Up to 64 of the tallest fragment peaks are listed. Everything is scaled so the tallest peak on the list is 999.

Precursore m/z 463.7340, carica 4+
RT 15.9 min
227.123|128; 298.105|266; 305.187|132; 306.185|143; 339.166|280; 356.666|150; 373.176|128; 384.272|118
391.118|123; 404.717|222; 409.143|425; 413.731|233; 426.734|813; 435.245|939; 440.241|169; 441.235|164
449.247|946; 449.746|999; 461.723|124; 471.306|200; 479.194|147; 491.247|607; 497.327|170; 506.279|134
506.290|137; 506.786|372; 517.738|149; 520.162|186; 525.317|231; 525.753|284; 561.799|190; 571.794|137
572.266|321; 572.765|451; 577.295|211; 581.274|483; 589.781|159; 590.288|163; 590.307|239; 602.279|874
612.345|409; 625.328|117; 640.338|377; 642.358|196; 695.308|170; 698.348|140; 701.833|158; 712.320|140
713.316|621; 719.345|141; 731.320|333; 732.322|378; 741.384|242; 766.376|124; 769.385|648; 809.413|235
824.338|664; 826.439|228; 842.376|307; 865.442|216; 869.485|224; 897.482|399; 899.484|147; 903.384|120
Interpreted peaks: 305.187 y_3 +ASK | 491.247 y_5 +GE | 602.279 y_6 +E[Dehydrated] | 373.176 b_3 +KED | 642.358 b_5 +LR | 826.439 b_7 +PS | 413.731 b_7(2+) | 897.482 b_8 +A | 449.247 b_8(2+) | 561.799 b_10(2+) +PQ | 712.320 y_7-18 | 713.316 y_7-17 | 356.666 y_7-18(2+) | 625.328 b_5-17 | 809.413 b_7-17 | 404.717 b_7-18(2+) | 440.241 b_8-18(2+) | 869.485 a_8 | 298.105 internal E[Dehydrated]GE | 449.746 b_8(2+) iso1
Ranked matches:
- KEDLRPSAPQQE[Dehydrated]GEASK (fairly high)
Modified residues: dehydration on E12; Precursor mass error: -2.9 ppm; Matched intensity: 37%; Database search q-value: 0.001; Measured neutral mass: 1850.907 Da

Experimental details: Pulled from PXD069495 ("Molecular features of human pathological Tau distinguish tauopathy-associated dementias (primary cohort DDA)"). Sample origin: Homo sapiens. Digestion of the proteins employed trypsin. MS/MS acquired on timsTOF Pro.